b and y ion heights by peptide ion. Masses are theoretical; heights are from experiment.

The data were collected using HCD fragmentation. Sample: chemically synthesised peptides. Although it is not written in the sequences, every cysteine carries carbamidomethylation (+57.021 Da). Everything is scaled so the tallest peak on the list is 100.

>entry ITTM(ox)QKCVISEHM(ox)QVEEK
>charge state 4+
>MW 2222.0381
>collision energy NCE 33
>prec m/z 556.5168
# m/z (Th)	INTENSITY	Ion
147.113	90.2	y1
203.103	11.4	y3^2
215.139	55.7	b2
276.155	76.8	y2
405.198	14.0	y3
458.713	47.9	y7^2
482.236	11.1	b12^3
504.266	17.9	y4
566.751	42.9	y9^2
591.281	28.4	b5
623.293	45.8	y10^2
632.325	11.2	y5
636.627	11.2	y15^3
649.971	24.0	b16^3
670.309	92.1	y16^3
703.992	100.0	y17^3
752.842	37.2	y12^2
779.360	40.0	y6
816.890	29.8	y13^2
916.419	18.5	y7
1132.494	29.6	y9

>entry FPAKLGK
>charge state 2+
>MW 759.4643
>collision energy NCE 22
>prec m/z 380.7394
# m/z (Th)	INTENSITY	Ion
147.113	1.1	y1
204.134	1.8	y2
245.128	7.8	b2
258.679	1.0	y5^2
307.205	100.0	y6^2
316.166	0.9	b3
317.218	2.8	y3
444.261	1.1	b4
445.313	2.5	y4
516.350	30.4	y5
557.345	1.2	b5
613.403	47.0	y6

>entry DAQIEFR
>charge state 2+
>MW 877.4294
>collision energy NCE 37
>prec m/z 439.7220
# m/z (Th)	INTENSITY	Ion
175.119	48.5	y1
187.071	35.5	b2
315.130	9.9	b3
322.187	100.0	y2
451.230	56.2	y3
564.314	67.5	y4
692.373	27.5	y5
763.410	1.1	y6

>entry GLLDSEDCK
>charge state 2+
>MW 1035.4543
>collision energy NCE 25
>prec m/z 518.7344
# m/z (Th)	INTENSITY	Ion
147.113	10.7	y1
171.113	47.6	b2
284.197	20.3	b3
307.143	10.5	y2
399.224	6.0	b4
422.170	8.7	y3
433.682	53.9	y7^2
490.224	7.7	y8^2
551.213	6.0	y4
638.245	39.4	y5
753.272	100.0	y6
866.356	83.4	y7

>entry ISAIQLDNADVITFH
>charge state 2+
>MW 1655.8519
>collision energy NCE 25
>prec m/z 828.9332
# m/z (Th)	INTENSITY	Ion
156.077	30.9	y1
201.123	10.2	b2
272.160	74.4	b3
303.145	21.0	y2
385.245	51.7	b4
404.193	64.3	y3
513.303	52.5	b5
516.243	0.7	y9^2
517.277	39.7	y4
616.345	18.5	y5
626.387	25.8	b6
636.815	28.3	y11^2
693.357	24.0	y12^2
728.875	12.3	y13^2
731.372	23.6	y6
741.414	12.3	b7
772.391	9.1	y14^2
802.409	19.6	y7
855.457	4.5	b8
916.452	28.0	y8
926.494	5.5	b9
1031.479	95.2	y9
1041.521	6.1	b10
1140.589	9.8	b11
1144.563	100.0	y10
1253.674	7.6	b12
1272.622	79.5	y11
1354.721	1.6	b13
1385.706	10.1	y12
1456.743	4.5	y13
1501.790	1.2	b14
1543.775	2.2	y14

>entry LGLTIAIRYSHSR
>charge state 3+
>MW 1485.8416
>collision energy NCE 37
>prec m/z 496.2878
# m/z (Th)	INTENSITY	Ion
171.113	15.5	b2
175.119	37.6	y1
262.151	2.7	y2
399.210	8.1	y3
459.749	2.3	y7^2
486.242	3.3	y4
495.267	18.0	y8^2
551.809	24.3	y9^2
602.333	58.6	y10^2
649.305	6.4	y5
658.875	25.7	y11^2
687.386	100.0	y12^2

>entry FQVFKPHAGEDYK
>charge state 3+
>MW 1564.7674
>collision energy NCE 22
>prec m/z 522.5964
# m/z (Th)	INTENSITY	Ion
147.113	3.1	y1
276.134	48.4	b2
310.176	62.7	y2
341.656	0.2	y6^2
375.203	8.1	b3
410.185	0.2	y7^2
425.203	0.8	y3
442.742	2.0	b7^2
458.712	3.4	y8^2
478.261	1.4	b8^2
506.772	0.4	b9^2
522.271	17.0	b4
571.293	1.4	b10^2
596.293	29.5	y10^2
628.807	85.9	b11^2
645.828	100.0	y11^2
650.366	0.2	b5
682.304	3.3	y6
709.857	7.2	y12^2
819.363	0.6	y7
884.478	0.5	b7
916.416	6.9	y8
1044.511	0.5	y9